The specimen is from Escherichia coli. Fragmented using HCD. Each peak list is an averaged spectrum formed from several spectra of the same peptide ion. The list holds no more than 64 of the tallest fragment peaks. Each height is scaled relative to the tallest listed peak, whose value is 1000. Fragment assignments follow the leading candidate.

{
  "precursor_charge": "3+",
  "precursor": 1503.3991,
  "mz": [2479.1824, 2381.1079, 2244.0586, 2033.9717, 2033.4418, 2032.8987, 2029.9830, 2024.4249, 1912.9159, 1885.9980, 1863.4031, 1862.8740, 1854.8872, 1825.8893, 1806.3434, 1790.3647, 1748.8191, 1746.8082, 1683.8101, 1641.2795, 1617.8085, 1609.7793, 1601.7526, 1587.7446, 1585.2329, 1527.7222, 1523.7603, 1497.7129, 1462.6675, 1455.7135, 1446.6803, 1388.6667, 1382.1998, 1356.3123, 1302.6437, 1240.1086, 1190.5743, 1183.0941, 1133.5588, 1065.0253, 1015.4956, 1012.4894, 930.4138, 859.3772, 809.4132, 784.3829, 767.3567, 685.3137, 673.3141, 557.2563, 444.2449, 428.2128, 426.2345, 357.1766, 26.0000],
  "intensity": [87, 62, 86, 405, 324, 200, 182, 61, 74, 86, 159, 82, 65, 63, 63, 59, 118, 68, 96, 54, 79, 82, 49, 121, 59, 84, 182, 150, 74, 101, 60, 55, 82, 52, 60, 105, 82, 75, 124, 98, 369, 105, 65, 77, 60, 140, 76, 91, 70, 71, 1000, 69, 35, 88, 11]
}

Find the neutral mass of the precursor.
4507.175 Da, i.e. (m/z − 1.00728) × 3.

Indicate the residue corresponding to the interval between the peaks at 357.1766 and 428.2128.
The spacing comes out at 71.0362. That corresponds to alanine (A), residue mass 71.0371.

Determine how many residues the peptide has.
Length: 41 residues.

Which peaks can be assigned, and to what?
y4 (444.24), y19++ (1015.50), y28++ (1523.76), y19 (2029.98), y34++ isotope (1863.40), precursor-NH3+++ (1497.71), b7 (784.38), y21++ (1133.56), y32++ (1748.82), b22++ (1240.11), b9 (1012.49), y20++ (1065.03), b6 (685.31), b3 (357.18), b22 (2479.18), b21++ (1190.57), y30++ (1609.78), y34++ (1862.87), y15 (1617.81), y8 (859.38), b7-NH3 (767.36), y22++ (1183.09), b13 (1462.67), b5 (557.26), y6 (673.31), b4 (428.21), y9 (930.41), y33++ (1806.34), b37-NH3++ (2024.42), y15++ (809.41), b25++ (1388.67), y4-H2O (426.23)

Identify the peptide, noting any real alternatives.
- LNEAEQVLDMFGDHFGLNIVHVPAEDRFLSALAGENDPEAK | secure

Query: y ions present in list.
y4, y6, y8, y9, y15, y19, y20, y21, y22, y28, y30, y32, y33 and y34.